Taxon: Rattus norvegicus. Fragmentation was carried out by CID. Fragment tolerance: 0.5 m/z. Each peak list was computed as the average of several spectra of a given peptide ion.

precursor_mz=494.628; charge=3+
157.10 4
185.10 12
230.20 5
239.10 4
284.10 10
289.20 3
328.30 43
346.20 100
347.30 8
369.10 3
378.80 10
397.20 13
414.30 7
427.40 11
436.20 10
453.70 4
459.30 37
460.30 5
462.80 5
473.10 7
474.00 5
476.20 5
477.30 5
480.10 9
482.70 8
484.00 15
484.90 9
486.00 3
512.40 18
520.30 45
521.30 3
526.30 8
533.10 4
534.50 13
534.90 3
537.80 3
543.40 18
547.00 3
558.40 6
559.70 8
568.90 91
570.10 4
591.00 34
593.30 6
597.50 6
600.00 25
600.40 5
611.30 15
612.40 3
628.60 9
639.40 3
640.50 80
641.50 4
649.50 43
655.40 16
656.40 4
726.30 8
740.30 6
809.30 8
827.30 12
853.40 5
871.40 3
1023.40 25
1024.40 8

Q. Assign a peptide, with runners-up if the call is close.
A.
  ALVITIDTPVLGNR | high

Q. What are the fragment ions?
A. 289.20 is y2+, 346.20 is y3+, 459.30 is y4+, 230.20 is y4++, 558.40 is y5+, 655.40 is y6+, 328.30 is y6++, 378.80 is y7++, 871.40 is y8+, 436.20 is y8++, 543.40 is y10++, 600.00 is y11++, 649.50 is y12++, 185.10 is b2+, 284.10 is b3+, 397.20 is b4+, 611.30 is b6+, 726.30 is b7+, 827.30 is b8+, 414.30 is b8++, 462.80 is b9++, 1023.40 is b10+, 512.40 is b10++, 568.90 is b11++, 597.50 is b12++, 853.40 is y8-H2O+, 427.40 is y8-H2O++, 591.00 is y11-H2O++, 640.50 is y12-H2O++, 480.10 is b5-H2O+, 593.30 is b6-H2O+, 453.70 is b9-H2O++, 559.70 is b11-H2O++, 460.30 is y4+ 13C, 612.40 is b6+ 13C, 656.40 is y6+ 13C, 1024.40 is b10+ 13C

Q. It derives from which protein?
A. 2-Hydroxyacid oxidase 2 (Hao2, Q07523), residues 152 to 165.

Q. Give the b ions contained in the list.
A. b2, b3, b4, b6, b7, b8, b9, b10, b11 and b12.

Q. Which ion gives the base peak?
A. m/z 346.20 = y3+; the last 3 residues (GNR), charge 1+.

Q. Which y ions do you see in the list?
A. y2, y3, y4, y5, y6, y7, y8, y10, y11 and y12.